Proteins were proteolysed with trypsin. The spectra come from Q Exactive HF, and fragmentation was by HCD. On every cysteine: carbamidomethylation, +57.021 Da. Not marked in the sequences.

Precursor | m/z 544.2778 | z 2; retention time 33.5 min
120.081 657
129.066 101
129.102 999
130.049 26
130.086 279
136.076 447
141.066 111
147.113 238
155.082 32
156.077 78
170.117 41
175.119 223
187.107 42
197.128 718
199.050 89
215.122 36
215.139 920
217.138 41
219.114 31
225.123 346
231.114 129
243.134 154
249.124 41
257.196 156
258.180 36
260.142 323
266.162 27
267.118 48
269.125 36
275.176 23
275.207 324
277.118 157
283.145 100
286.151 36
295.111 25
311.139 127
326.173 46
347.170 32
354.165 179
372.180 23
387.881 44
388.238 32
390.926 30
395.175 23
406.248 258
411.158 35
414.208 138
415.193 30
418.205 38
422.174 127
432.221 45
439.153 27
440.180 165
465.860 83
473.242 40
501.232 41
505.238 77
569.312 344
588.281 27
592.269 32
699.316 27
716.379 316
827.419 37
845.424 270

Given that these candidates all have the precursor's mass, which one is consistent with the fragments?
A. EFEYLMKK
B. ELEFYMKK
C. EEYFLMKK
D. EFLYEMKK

ELEFYMKK, labeled B. Matched b and y ions stand at 4 for A, 8 for B, 3 for C and 4 for D.

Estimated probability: 0.99
Fragment ions:
* 120.081 = imm(F)
* 129.102 = y1-H2O
* 130.086 = y1-NH3
* 136.076 = imm(Y)
* 147.113 = y1
* 215.139 = a2
* 225.123 = b2-H2O
* 243.134 = b2
* 249.124 = EF-CO internal
* 257.196 = y2-H2O
* 258.180 = y2-NH3
* 260.142 = MK internal
* 267.118 = YM-CO internal
* 275.207 = y2
* 277.118 = EF internal
* 283.145 = FY-CO internal
* 295.111 = YM internal
* 311.139 = FY internal
* 354.165 = b3-H2O
* 372.180 = b3
* 388.238 = y3-H2O
* 406.248 = y3
* 414.208 = y6-H2O²⁺
* 422.174 = EFY-H2O internal
* 440.180 = EFY internal
* 501.232 = b4-H2O
* 569.312 = y4
* 716.379 = y5
* 827.419 = y6-H2O
* 845.424 = y6